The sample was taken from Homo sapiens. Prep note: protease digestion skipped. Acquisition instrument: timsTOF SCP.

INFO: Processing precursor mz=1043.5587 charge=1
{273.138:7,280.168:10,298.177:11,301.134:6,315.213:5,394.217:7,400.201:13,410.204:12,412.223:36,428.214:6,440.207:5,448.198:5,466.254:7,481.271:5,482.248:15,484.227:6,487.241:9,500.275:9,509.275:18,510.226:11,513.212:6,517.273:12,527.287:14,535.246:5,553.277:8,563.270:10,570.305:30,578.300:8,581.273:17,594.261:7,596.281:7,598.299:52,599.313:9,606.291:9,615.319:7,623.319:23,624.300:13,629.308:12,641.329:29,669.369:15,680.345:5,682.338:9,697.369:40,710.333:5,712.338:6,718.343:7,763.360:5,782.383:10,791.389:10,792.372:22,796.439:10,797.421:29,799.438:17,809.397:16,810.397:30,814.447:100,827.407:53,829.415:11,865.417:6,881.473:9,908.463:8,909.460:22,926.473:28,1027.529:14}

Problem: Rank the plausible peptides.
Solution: TQPTVNWVV (confident)

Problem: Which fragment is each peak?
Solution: 273.138: int. NW-CO | 280.168: int. PTV-H2O | 298.177: int. PTV | 301.134: int. NW | 400.201: int. VNW | 410.204: b4-H2O | 412.223: int. PTVN | 428.214: b4 | 509.275: b5-H2O | 517.273: y4 | 527.287: b5 | 598.299: int. PTVNW | 599.313: y5-NH3 | 623.319: b6-H2O | 624.300: b6-NH3 | 641.329: b6 | 697.369: int. PTVNWV | 796.439: y7-H2O | 797.421: y7-NH3 | 809.397: b7-H2O | 814.447: y7 | 827.407: b7 | 908.463: b8-H2O | 926.473: b8

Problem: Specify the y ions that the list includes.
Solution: y4 and y7.

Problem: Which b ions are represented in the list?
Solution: b4, b5, b6, b7 and b8.

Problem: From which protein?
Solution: Epidermal growth factor receptor substrate 15-like 1 (EPS15L1, Q9UBC2), residues 263 to 271.

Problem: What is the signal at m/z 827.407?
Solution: The signal at m/z 827.407 is annotated b7: the first 7 residues (TQPTVNW), charge 1+.